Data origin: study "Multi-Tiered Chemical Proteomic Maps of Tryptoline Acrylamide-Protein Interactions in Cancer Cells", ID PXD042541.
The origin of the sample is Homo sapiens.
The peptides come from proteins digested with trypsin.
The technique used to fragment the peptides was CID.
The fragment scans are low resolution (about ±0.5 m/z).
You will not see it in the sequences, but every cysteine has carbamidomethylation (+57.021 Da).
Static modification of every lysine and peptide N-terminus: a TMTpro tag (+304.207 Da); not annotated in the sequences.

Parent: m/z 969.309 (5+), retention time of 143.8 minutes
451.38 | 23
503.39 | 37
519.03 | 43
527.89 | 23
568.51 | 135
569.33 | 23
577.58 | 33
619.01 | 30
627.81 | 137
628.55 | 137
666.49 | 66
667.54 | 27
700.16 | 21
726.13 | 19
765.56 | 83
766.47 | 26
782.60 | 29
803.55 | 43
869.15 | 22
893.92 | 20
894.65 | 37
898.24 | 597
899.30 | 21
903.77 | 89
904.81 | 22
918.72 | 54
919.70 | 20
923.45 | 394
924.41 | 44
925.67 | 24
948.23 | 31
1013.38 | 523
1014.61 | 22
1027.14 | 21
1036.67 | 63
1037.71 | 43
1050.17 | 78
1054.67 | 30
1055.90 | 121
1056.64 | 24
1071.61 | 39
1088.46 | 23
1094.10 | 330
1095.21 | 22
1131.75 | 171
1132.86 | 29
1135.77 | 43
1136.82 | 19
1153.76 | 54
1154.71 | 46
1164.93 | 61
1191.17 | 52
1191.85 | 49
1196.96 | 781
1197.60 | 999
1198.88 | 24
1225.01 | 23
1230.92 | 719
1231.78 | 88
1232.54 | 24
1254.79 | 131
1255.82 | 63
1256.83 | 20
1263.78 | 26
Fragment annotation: y24^3 (1055.90), y25^3 +N[Deamidated] (1094.10), y29^3 (1230.92), b2 +VV (503.39), b3 +Y (666.49), b4 +V (765.56), b7 +SDS (1054.67), b8 +V (1153.76), b9 +T (1254.79), b7-H2O (1036.67), b8-H2O (1135.77), y17^2 or y26^3 (1131.75), y28^3 or y18-NH3^2 (1196.96), b3 isotope (667.54), b4 isotope (766.47), b7-H2O isotope (1037.71), b8-H2O isotope (1136.82), b8 isotope (1154.71), b9 isotope (1255.82)
Peptide: VVYVSDSVTPVLN[Deamidated]QPQSEWFGSTLYDQVHPDDVDKLR
Match probability: 15%
Not ruled out: VVYVSDSVTPVLNQ[Deamidated]PQSEWFGSTLYDQVHPDDVDKLR - 5%; VVYVSDSVTPVLNQPQ[Deamidated]SEWFGSTLYDQVHPDDVDKLR - 5%; VVYVSDSVTPVLNQPQSEWFGSTLYDQVHPDDVDKLR selected as M+1 - 5%